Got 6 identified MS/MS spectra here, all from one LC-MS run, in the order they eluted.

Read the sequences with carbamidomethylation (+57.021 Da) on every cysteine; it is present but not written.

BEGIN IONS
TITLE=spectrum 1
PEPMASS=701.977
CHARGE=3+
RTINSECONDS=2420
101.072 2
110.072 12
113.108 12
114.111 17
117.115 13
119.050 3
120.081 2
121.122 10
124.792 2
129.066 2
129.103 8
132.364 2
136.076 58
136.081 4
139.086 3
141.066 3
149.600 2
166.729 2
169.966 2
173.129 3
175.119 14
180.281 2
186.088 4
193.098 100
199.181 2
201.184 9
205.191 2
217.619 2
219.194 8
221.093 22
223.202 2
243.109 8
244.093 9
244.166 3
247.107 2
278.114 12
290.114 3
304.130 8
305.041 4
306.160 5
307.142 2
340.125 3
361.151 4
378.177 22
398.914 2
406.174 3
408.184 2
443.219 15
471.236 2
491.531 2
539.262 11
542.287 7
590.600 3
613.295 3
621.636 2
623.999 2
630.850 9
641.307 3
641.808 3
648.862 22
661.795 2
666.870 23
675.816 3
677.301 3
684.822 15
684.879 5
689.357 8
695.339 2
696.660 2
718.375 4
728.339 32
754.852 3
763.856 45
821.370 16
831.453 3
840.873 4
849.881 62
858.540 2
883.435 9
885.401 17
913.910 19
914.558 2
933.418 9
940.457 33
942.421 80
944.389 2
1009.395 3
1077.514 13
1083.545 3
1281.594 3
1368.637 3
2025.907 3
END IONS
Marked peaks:
175.119,y1 +R
306.160,y2 +M
443.219,y3 +H
542.287,y4 +V
689.357,y5 +F
883.435,y7 +GH
940.457,y8 +G
1077.514,y9 +H
539.262,y9++
1281.594,y11 +GF
641.307,y11++
1368.637,y12 +S
684.822,y12++
728.339,y13++ +S
763.856,y14++ +A
821.370,y15++ +D
849.881,y16++ +G
885.401,y17++ +A
913.910,y18++ +G
942.421,y19++ +G
221.093,b2 +GY
278.114,b3 +G
406.174,b5 +GA
675.816,y12-H2O++
754.852,y14-H2O++
840.873,y16-H2O++
933.418,y19-H2O++
1009.395,b12-H2O
193.098,a2
378.177,a5
101.072,int. GA-CO
129.066,int. GA
186.088,int. GGA
243.109,int. GGAG
244.093,int. AGD
110.072,imm(H)
120.081,imm(F)
136.076,imm(Y)
641.808,y11++ 13C
Likeliest peptide: GYGGAGDASSGFHGGHFVHMR, 99%

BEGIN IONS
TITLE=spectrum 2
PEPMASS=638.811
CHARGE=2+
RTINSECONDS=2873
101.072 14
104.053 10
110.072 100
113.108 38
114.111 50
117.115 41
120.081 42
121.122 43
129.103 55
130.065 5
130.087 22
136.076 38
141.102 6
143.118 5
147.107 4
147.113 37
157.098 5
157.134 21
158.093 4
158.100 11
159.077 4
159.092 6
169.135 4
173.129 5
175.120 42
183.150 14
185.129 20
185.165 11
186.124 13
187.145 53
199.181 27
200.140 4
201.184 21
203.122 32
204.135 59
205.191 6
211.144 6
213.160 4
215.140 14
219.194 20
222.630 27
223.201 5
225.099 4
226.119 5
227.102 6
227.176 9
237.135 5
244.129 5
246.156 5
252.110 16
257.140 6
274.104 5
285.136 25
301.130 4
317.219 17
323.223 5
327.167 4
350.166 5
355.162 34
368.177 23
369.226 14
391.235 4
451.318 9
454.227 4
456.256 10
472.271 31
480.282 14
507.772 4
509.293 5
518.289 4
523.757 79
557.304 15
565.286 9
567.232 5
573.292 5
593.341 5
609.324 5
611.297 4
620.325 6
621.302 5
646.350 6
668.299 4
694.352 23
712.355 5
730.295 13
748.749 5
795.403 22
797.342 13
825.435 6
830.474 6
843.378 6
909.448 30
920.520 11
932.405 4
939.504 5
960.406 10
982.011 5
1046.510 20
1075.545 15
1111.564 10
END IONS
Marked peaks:
147.113,y1 +K
204.135,y2 +G
317.219,y3 +L
480.282,y4 +Y
609.324,y5 +E
795.403,y6 +W
909.448,y7 +N
1046.510,y8 +H
523.757,y8++
573.292,y9++ +V
368.177,b3 +MVH
668.299,b5 +NW
797.342,b6 +E
960.406,b7 +Y
129.103,y1-H2O
130.087,y1-NH3
186.124,y2-H2O
350.166,b3-H2O
203.122,a2
932.405,a7
567.232,int. HNWE
104.053,imm(M)
110.072,imm(H)
136.076,imm(Y)
159.092,imm(W)
Likeliest peptide: MVHNWEYLGK, 99%

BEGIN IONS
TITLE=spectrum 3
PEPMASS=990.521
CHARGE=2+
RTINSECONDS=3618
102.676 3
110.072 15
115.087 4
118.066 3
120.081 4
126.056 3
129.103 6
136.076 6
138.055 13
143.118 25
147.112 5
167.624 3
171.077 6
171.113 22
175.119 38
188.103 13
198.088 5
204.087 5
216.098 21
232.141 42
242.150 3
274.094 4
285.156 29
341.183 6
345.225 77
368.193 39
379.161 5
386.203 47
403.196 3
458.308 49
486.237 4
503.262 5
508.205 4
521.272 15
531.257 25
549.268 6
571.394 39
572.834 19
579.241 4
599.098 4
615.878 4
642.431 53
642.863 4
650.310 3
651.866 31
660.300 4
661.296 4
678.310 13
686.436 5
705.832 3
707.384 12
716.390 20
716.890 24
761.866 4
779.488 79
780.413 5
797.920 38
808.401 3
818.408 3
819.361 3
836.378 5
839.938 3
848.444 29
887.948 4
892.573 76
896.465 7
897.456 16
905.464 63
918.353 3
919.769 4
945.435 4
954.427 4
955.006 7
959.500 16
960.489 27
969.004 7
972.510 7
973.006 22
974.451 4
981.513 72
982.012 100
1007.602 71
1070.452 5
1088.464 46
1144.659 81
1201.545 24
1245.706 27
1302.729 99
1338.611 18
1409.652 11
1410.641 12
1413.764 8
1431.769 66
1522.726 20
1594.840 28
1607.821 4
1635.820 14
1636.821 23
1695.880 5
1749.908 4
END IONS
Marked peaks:
175.119,y1 +R
232.141,y2 +G
345.225,y3 +L
458.308,y4 +I
571.394,y5 +L
642.431,y6 +A
779.488,y7 +H
892.573,y8 +I
1007.602,y9 +D
1144.659,y10 +H
572.834,y10++
1245.706,y11 +T
1302.729,y12 +G
651.866,y12++
1431.769,y13 +E
716.390,y13++
1594.840,y14 +Y
797.920,y14++
1695.880,y15 +T
848.444,y15++
905.464,y16++ +N
955.006,y17++ +V
171.113,b2 +AV
285.156,b3 +N
386.203,b4 +T
549.268,b5 +Y
678.310,b6 +E
836.378,b8 +GT
1088.464,b10 +HD
1201.545,b11 +I
1338.611,b12 +H
1409.652,b13 +A
1522.726,b14 +L
761.866,b14++
1635.820,b15 +I
818.408,b15++
642.863,y12-H2O++
1413.764,y13-H2O
707.384,y13-H2O++
839.938,y15-NH3++
896.465,y16-H2O++
368.193,b4-H2O
531.257,b5-H2O
660.300,b6-H2O
1070.452,b10-H2O
143.118,a2
521.272,a5
1607.821,a15
981.513,parent-H2O++
982.012,parent-NH3++
188.103,int. NT-CO
198.088,int. NT-H2O
216.098,int. NT
379.161,int. NTY
508.205,int. NTYE
110.072,imm(H)
136.076,imm(Y)
716.890,y13++ 13C
1636.821,b15 13C
Likeliest peptide: AVNTYEGTHDIHALILGR, 99%

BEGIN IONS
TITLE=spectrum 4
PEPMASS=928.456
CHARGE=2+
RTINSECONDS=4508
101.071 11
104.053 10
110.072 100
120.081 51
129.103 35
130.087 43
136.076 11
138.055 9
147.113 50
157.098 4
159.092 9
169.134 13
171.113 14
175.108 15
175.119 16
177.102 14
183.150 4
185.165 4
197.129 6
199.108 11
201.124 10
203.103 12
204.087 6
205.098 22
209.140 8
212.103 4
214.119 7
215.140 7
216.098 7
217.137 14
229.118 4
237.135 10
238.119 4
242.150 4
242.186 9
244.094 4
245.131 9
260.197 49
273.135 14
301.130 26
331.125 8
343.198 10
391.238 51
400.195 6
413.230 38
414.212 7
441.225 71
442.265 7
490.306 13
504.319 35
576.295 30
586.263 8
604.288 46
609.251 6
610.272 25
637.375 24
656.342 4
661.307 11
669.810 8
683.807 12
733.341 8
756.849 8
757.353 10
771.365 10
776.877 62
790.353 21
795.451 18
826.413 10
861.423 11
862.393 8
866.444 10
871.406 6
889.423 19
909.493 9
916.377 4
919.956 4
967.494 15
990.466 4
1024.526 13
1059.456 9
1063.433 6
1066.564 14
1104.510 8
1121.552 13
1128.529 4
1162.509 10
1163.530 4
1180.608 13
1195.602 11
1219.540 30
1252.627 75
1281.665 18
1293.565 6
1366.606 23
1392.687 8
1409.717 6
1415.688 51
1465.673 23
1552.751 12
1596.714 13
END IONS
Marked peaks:
147.113,y1 +K
260.197,y2 +L
391.238,y3 +M
490.306,y4 +V
637.375,y5 +F
866.444,y7 +ND
967.494,y8 +T
1066.564,y9 +V
1195.602,y10 +E
1252.627,y11 +G
1415.688,y12 +Y
1552.751,y13 +H
776.877,y13++
826.413,y14++ +V
205.098,b2 +GF
441.225,b4 +VH
604.288,b5 +Y
661.307,b6 +G
790.353,b7 +E
889.423,b8 +V
990.466,b9 +T
1104.510,b10 +N
1219.540,b11 +D
610.272,b11++
1366.606,b12 +F
683.807,b12++
1465.673,b13 +V
733.341,b13++
1596.714,b14 +M
129.103,y1-H2O
130.087,y1-NH3
242.186,y2-H2O
871.406,b8-H2O
177.102,a2
413.230,a4
576.295,a5
861.423,a8
201.124,int. VT
209.140,int. VH-CO
216.098,int. TN
217.137,int. ML-CO
229.118,int. EV
237.135,int. VH
245.131,int. ML
273.135,int. HY-CO
301.130,int. HY
331.125,int. TND
400.195,int. VHY
104.053,imm(M)
110.072,imm(H)
120.081,imm(F)
136.076,imm(Y)
Likeliest peptide: GFVHYGEVTNDFVMLK, 99%

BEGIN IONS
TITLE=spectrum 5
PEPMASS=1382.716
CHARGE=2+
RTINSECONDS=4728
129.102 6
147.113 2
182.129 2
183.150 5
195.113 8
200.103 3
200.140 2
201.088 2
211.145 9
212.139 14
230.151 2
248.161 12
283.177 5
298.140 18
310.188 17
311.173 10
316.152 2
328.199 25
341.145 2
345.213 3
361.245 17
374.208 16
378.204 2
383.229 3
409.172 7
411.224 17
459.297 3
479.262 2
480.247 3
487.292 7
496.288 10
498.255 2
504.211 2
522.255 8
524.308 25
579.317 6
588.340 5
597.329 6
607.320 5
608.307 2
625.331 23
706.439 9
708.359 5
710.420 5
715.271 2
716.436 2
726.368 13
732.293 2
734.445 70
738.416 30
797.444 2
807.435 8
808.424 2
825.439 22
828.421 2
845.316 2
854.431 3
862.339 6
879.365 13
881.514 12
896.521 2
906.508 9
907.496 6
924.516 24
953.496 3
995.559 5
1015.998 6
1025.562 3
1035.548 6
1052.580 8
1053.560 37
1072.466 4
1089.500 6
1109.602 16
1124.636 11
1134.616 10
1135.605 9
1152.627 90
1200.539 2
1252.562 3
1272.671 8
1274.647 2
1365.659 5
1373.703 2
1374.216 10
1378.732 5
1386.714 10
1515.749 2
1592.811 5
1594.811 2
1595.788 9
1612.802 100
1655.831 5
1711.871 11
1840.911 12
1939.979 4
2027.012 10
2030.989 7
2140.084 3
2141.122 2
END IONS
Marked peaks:
147.113,y1 +K
248.161,y2 +T
361.245,y3 +L
524.308,y4 +Y
734.445,y6 +PL
881.514,y7 +F
995.559,y8 +N
1052.580,y9 +G
1109.602,y10 +G
1272.671,y11 +Y
1386.714,y12 +N
1515.749,y13 +E
1612.802,y14 +P
1711.871,y15 +V
1840.911,y16 +E
1939.979,y17 +V
2027.012,y18 +S
2140.084,y19 +L
200.140,b2 +KA
328.199,b3 +Q
496.288,b5 +PA
625.331,b6 +E
738.416,b7 +L
924.516,b9 +SV
1053.560,b10 +E
1152.627,b11 +V
1378.732,b13 +PE
1655.831,b15 +NY
828.421,b15++
2030.989,b19
1015.998,b19++
129.102,y1-H2O
230.151,y2-H2O
716.436,y6-H2O
1595.788,y14-NH3
1274.647,y23-NH3++
182.129,b2-H2O
310.188,b3-H2O
311.173,b3-NH3
479.262,b5-NH3
607.320,b6-H2O
608.307,b6-NH3
807.435,b8-H2O
808.424,b8-NH3
906.508,b9-H2O
907.496,b9-NH3
1035.548,b10-H2O
1134.616,b11-H2O
1135.605,b11-NH3
710.420,a7
896.521,a9
1025.562,a10
1124.636,a11
1373.703,parent-H2O++
183.150,int. PL-CO
200.103,int. AQ
201.088,int. AE
211.145,int. PL
298.140,int. PAE
316.152,int. SVE
341.145,int. PEN
374.208,int. PLY
378.204,int. YLT
411.224,int. PAEL
487.292,int. PLYL
498.255,int. PAELS
504.211,int. PENY
588.340,int. PLYLT
597.329,int. PAELSV
Likeliest peptide: KAQPAELSVEVPENYGGNFPLYLTK, 99%

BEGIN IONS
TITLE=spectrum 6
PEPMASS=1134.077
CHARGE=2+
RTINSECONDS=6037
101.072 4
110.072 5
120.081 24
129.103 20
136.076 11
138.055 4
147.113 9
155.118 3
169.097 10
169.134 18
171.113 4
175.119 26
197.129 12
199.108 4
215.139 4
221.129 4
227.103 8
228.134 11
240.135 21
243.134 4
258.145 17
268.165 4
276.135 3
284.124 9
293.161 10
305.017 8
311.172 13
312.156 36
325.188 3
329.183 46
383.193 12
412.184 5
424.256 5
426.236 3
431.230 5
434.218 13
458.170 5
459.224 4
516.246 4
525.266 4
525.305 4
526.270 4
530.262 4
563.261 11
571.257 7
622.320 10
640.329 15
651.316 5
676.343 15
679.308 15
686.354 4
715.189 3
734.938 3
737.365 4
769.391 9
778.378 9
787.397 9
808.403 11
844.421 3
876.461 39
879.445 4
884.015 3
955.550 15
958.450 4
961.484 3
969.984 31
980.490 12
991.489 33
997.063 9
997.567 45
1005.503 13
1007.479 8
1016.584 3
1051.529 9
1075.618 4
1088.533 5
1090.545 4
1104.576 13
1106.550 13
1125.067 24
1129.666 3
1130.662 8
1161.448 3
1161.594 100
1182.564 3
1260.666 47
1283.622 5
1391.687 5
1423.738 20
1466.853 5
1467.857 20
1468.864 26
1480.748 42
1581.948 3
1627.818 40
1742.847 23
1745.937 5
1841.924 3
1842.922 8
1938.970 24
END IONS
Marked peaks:
175.119,y1 +R
434.218,y3 +QM
563.261,y4 +E
676.343,y5 +L
876.461,y7 +SI
991.489,y8 +D
1104.576,y9 +I
1161.594,y10 +G
1260.666,y11 +V
1423.738,y12 +Y
1480.748,y13 +G
1627.818,y14 +F
1742.847,y15 +D
1841.924,y16 +V
1938.970,y17 +P
969.984,y17++
1005.503,y18++ +A
258.145,b2 +EK
329.183,b3 +A
426.236,b4 +P
525.305,b5 +V
640.329,b6 +D
787.397,b7 +F
844.421,b8 +G
1007.479,b9 +Y
1106.550,b10 +V
1391.687,b13 +GID
240.135,b2-H2O
311.172,b3-H2O
312.156,b3-NH3
622.320,b6-H2O
769.391,b7-H2O
1088.533,b10-H2O
1125.067,parent-H2O++
169.097,int. AP
169.134,int. PV-CO
171.113,int. GI
197.129,int. PV
215.139,int. LE-CO
243.134,int. LE
268.165,int. APV
383.193,int. APVD
459.224,int. PVDF
516.246,int. PVDFG
679.308,int. PVDFGY
101.072,imm(Q)
120.081,imm(F)
136.076,imm(Y)
Likeliest peptide: EKAPVDFGYVGIDSILEQMR, 99%

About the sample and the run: Organism: Homo sapiens. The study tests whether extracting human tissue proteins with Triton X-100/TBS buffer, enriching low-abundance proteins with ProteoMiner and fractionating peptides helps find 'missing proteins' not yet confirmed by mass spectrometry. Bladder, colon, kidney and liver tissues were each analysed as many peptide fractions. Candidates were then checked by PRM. Conditions of this sample: material: kidney tissue; method: LC-MS/MS, Q Exactive HF. The method of fragmentation was HCD.